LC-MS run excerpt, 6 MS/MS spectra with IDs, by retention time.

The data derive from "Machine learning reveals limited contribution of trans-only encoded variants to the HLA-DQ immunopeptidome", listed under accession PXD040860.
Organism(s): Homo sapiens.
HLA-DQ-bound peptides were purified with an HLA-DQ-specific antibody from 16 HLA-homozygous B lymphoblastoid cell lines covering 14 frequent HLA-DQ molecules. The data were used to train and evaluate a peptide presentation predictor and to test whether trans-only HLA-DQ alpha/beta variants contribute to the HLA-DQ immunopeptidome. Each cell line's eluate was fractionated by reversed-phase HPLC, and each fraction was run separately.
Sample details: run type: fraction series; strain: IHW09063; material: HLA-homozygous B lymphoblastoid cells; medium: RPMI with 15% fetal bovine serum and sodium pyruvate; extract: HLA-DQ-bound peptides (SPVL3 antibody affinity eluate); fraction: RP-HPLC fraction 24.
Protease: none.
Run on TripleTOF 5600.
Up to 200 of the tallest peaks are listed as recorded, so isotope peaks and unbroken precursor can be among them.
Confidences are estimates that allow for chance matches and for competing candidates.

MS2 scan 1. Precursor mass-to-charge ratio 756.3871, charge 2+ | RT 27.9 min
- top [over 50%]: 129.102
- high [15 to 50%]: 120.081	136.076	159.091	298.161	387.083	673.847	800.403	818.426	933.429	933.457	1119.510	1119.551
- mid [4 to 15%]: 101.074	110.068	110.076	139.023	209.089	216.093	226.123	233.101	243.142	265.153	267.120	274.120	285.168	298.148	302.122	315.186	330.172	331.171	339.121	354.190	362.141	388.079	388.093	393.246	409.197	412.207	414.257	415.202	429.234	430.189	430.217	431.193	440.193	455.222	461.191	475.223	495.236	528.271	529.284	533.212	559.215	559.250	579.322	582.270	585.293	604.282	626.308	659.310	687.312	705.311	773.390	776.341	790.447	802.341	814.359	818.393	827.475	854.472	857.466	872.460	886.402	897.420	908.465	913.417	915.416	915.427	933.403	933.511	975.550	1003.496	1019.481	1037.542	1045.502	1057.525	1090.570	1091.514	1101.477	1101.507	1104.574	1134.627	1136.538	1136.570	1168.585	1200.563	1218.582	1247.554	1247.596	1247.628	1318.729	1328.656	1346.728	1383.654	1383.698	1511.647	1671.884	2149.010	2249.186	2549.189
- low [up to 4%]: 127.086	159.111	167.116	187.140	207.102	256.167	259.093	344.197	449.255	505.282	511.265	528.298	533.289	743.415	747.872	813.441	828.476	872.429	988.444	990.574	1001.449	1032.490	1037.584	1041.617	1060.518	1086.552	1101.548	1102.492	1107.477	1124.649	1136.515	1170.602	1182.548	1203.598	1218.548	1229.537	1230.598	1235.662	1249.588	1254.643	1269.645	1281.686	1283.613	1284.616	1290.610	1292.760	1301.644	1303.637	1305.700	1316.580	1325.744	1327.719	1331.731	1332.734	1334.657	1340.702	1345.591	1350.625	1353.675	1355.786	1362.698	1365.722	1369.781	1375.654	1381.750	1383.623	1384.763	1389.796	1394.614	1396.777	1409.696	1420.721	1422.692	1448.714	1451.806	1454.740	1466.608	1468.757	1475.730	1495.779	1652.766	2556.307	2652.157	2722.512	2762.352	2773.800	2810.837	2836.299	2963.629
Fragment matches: 120.081 immonium F, 159.091 immonium W, 226.123 b2-NH3, 243.142 b2, 265.153 y2, 344.197 b3, 362.141 int. TME, 393.246 y3, 415.202 int. IDW, 475.223 b4, 579.322 y4, 604.282 b5, 626.308 y10-H2O^2+, 673.847 b11^2+, 687.312 b6-H2O, 705.311 b6, 747.872 p-NH3^2+, 800.403 b7-H2O, 818.393 b7, 908.465 y7, 915.427 b8-H2O, 933.429 b8, 1019.481 y8-H2O, 1037.542 y8, 1091.514 a9, 1101.507 b9-H2O, 1102.492 b9-H2O isotope, 1119.510 b9, 1168.585 y9, 1230.598 b10-NH3, 1247.596 b10, 1269.645 y10, 1328.656 b11-H2O, 1346.728 b11, 1383.654 y11
Candidates:
1) KNTMETIDWKVF - 0.99

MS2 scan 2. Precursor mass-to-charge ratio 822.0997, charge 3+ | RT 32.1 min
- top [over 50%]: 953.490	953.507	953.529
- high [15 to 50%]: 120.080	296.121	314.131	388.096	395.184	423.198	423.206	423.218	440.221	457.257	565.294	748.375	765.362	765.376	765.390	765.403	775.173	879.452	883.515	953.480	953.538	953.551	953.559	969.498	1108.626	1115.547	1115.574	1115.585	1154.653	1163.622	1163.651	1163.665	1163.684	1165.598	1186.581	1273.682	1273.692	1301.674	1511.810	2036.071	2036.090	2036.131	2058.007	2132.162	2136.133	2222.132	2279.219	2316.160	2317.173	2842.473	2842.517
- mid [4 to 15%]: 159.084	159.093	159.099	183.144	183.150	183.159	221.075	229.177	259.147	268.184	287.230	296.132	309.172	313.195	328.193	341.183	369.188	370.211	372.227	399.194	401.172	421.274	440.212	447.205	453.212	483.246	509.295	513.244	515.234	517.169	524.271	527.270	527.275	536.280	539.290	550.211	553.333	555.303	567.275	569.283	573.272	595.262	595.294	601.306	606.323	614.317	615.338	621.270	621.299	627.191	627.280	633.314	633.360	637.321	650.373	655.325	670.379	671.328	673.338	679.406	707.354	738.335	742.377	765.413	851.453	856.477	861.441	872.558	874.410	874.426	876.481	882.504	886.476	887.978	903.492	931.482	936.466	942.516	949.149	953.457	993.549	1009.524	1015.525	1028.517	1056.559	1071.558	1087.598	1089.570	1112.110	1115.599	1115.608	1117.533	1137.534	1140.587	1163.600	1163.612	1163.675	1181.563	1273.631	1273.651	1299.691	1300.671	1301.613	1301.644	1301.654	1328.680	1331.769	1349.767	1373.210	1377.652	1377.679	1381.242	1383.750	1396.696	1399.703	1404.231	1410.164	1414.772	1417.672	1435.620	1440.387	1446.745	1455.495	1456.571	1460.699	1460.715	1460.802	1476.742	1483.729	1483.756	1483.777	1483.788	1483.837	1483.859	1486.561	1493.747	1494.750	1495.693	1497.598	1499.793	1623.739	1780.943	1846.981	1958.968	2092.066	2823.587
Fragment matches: 120.080 immonium F, 159.093 immonium W, 527.275 b6, 670.379 y6, 856.477 y8, 936.466 y9-NH3, 953.507 y9, 969.498 y17^2+, 1112.110 y20^2+, 1115.547 b11, 1140.587 y21^2+, 1163.651 y11, 1273.631 a12, 1301.613 b12, 1349.767 y12, 1446.745 y13-NH3, 1483.777 a14, 1493.747 b14-H2O, 1494.750 b14-H2O isotope, 1511.810 b14, 2136.133 y19
Candidates:
1) SPGSVVFRNGNWPIPGERIPDVA - 0.90

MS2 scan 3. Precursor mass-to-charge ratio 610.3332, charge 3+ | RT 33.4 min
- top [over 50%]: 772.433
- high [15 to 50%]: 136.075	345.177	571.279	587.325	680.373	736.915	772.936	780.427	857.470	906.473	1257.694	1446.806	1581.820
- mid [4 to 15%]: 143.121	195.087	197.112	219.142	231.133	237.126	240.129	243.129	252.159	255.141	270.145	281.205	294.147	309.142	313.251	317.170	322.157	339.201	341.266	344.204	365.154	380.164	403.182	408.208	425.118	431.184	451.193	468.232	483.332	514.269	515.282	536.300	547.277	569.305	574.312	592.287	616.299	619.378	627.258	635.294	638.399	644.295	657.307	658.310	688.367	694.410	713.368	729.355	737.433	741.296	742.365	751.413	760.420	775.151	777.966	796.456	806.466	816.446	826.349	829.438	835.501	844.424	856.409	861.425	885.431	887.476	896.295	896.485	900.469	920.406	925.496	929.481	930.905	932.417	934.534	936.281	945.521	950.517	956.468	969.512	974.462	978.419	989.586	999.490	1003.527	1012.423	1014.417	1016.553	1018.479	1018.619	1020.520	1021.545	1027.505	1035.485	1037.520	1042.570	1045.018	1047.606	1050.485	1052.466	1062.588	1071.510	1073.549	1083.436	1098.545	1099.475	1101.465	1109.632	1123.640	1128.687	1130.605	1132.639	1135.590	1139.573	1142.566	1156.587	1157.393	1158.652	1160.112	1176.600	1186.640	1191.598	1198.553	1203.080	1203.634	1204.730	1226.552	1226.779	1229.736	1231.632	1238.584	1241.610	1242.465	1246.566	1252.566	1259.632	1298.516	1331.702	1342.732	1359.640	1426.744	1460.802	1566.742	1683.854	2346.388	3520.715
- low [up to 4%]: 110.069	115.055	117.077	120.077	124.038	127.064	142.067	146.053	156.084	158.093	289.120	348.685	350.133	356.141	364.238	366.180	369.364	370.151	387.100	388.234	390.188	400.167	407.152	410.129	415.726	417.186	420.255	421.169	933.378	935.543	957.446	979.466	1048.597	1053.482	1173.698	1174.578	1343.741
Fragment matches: 136.075 immonium Y, 270.145 y3, 587.325 y10^2+, 638.399 y6, 680.373 y11^2+, 736.915 y12^2+, 772.433 y13^2+, 772.936 y13^2+ isotope, 780.427 b13^2+, 857.470 b15^2+, 1174.578 b10-NH3, 1191.598 b10, 1342.732 y11-NH3, 1343.741 y11-NH3 isotope, 1460.802 b12
Candidates:
1) DGIALWYTRDRLVPGP - 0.99

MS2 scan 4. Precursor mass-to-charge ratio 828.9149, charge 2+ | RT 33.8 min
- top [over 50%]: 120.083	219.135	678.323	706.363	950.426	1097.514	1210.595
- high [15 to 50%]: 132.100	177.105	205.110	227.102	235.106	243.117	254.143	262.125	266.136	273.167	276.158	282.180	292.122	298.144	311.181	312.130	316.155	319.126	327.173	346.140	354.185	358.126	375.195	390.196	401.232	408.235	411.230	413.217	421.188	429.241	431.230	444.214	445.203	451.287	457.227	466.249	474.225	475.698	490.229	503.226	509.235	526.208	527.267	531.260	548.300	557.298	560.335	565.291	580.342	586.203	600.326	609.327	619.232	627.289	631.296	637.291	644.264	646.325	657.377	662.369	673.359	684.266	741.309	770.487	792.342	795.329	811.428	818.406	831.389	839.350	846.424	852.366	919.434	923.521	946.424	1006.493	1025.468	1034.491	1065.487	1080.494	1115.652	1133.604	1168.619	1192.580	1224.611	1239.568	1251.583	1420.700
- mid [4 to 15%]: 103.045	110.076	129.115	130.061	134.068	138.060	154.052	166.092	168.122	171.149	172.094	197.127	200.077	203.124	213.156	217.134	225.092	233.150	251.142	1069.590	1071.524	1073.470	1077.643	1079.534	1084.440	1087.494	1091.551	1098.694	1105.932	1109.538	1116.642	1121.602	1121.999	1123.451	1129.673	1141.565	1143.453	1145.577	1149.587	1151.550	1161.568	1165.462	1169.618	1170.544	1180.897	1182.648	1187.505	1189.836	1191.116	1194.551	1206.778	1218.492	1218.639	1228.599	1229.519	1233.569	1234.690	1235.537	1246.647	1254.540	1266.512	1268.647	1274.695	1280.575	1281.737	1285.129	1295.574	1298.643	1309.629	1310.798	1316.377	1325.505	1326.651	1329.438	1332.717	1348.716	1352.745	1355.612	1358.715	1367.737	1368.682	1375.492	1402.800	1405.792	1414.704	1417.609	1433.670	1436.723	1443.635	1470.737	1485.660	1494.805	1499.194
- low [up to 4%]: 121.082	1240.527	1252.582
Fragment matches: 120.083 immonium F, 132.100 y1, 177.105 a2, 219.135 y2, 298.144 int. VES-H2O, 316.155 int. VES, 429.241 y4-H2O, 531.260 b5-NH3, 548.300 b5, 560.335 y5, 646.325 b12-H2O^2+, 706.363 b7, 818.406 b8-NH3, 950.426 b9, 1034.491 y9-H2O, 1080.494 b10-NH3, 1091.551 y10-H2O, 1097.514 b10, 1109.538 y10, 1192.580 b11-H2O, 1210.595 b11, 1309.629 b12, 1420.700 b13-H2O
Candidates:
1) GFTNKGTEDFIVESL - 0.99

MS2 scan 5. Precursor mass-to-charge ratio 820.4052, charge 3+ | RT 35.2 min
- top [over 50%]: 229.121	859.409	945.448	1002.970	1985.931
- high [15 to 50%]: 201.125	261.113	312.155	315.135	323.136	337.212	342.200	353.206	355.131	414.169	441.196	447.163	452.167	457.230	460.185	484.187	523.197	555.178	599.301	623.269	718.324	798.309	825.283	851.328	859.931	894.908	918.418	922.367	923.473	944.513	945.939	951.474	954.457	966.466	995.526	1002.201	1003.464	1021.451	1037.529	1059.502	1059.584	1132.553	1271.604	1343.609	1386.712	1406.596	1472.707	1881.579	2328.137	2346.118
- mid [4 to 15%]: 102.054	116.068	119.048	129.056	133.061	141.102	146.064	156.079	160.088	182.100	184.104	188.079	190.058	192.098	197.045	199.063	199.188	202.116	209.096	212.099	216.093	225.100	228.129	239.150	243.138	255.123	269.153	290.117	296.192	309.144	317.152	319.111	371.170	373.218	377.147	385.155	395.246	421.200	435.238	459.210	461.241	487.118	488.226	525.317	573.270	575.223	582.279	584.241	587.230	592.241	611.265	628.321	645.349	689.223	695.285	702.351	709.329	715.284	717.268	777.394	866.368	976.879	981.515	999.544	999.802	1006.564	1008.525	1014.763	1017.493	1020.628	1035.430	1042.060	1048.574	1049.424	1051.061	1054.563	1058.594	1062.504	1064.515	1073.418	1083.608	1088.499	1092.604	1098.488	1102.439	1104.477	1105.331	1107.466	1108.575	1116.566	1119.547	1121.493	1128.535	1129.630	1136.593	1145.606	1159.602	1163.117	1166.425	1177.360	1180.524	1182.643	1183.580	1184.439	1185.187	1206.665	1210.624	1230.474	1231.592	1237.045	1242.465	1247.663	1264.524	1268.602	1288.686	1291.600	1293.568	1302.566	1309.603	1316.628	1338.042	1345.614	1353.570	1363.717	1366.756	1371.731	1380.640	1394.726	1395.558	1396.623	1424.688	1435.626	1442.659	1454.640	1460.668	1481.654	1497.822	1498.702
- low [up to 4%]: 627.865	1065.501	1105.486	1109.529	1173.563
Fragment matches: 102.054 immonium E, 201.125 a2, 229.121 b2, 243.138 y3^2+, 315.135 int. GQE, 342.200 b3, 457.230 int. DILD, 582.279 y4-NH3, 599.301 y4, 702.351 y11^2+, 859.409 y14^2+, 894.908 y15^2+, 945.448 y16^2+, 945.939 y16^2+ isotope, 966.466 y7-NH3, 1002.970 y17^2+, 1003.464 y17^2+ isotope, 1037.529 y8-NH3, 1054.563 y8, 1059.502 y18^2+, 1108.575 y9-NH3, 1173.563 y20^2+, 1271.604 y10-NH3, 1288.686 y10, 1316.628 b12-H2O, 2328.137 y20-H2O, 2346.118 y20
Candidates:
1) IDILDTAGQEDYAAIRDNYFR - 0.99

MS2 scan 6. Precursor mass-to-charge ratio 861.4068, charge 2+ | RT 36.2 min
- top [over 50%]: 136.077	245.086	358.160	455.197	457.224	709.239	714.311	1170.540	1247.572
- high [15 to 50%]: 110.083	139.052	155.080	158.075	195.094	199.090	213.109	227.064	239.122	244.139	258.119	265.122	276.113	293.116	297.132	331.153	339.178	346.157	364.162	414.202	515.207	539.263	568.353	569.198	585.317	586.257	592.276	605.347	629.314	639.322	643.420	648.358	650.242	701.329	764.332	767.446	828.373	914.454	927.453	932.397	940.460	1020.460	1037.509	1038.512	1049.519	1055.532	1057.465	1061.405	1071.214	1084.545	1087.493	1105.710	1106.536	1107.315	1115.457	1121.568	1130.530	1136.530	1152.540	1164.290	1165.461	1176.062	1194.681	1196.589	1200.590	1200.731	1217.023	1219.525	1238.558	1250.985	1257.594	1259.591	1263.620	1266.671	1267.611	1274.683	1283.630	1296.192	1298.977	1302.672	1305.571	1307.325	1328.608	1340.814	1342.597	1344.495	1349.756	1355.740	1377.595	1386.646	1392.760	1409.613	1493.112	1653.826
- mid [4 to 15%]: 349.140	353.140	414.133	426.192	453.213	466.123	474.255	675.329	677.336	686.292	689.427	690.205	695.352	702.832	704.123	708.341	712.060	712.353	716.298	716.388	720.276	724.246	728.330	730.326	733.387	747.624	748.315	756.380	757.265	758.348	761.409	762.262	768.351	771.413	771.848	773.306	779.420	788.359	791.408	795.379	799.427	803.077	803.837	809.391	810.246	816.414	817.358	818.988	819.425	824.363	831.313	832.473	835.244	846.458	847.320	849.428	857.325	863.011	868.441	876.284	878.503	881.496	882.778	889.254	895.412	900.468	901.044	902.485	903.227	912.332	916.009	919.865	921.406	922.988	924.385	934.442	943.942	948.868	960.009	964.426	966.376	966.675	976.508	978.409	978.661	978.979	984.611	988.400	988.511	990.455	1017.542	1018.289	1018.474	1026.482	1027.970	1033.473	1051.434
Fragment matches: 136.077 immonium Y, 227.064 b2-H2O, 245.086 b2, 258.119 y3-H2O, 276.113 y3, 358.160 b3, 457.224 b4, 585.317 b5, 695.352 b6-H2O, 795.379 y7, 828.373 b7, 927.453 b8, 1037.509 b9-H2O, 1038.512 b9-H2O isotope, 1055.532 b9, 1152.540 b10-H2O, 1170.540 b10, 1247.572 y11-H2O, 1283.630 b11
Candidates:
1) EDLVQQDVQDLYEAG - 0.99